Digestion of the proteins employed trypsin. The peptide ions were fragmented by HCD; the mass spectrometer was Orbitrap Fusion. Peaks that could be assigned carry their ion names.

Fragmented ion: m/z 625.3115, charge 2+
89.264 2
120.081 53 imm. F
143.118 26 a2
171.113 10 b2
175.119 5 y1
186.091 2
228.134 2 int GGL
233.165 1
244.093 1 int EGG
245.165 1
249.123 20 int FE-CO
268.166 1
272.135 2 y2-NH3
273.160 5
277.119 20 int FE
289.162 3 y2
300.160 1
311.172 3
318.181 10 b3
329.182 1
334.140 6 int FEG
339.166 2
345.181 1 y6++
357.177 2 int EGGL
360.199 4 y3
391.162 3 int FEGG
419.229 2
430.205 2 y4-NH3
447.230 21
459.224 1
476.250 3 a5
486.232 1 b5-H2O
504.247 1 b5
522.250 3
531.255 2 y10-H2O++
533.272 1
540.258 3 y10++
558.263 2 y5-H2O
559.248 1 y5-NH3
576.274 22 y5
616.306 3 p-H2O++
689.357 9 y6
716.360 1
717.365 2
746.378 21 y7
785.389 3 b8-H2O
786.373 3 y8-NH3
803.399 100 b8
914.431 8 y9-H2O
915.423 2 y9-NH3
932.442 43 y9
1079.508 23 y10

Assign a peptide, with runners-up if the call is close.
1) GIFEGGLESANR | 99%